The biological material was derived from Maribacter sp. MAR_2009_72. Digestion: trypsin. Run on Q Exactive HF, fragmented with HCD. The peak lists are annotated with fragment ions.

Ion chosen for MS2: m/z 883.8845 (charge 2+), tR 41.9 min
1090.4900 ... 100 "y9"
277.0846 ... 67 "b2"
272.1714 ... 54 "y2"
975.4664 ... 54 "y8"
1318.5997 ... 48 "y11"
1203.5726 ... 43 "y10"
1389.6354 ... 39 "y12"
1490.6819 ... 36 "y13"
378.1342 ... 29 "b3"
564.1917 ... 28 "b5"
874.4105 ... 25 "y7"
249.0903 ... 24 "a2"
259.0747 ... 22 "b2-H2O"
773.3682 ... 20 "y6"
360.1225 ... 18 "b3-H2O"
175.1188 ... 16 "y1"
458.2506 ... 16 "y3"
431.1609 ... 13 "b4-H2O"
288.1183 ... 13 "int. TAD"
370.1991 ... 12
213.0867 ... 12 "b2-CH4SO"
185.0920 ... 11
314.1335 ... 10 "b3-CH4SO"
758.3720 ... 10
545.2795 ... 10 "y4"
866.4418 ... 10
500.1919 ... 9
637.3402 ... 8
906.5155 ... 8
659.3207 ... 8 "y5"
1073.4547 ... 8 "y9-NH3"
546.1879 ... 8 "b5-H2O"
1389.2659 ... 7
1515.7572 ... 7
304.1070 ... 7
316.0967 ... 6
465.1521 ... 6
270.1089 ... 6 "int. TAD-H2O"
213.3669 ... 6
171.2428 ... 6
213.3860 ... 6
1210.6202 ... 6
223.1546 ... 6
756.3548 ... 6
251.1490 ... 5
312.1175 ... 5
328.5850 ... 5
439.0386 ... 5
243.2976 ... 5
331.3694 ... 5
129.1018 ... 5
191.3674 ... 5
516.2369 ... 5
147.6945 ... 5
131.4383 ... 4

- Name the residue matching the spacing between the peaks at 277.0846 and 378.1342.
  The observed gap, 101.0496, agrees with the residue mass of threonine (T), 101.0477.

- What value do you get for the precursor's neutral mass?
  A neutral mass of 1765.754 Da follows from (m/z − 1.00728) × 2.

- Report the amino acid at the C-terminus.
  That is arginine (R).

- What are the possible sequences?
  #1 M(+15.99)ETADIDTTNNSWPR (prob. 99%)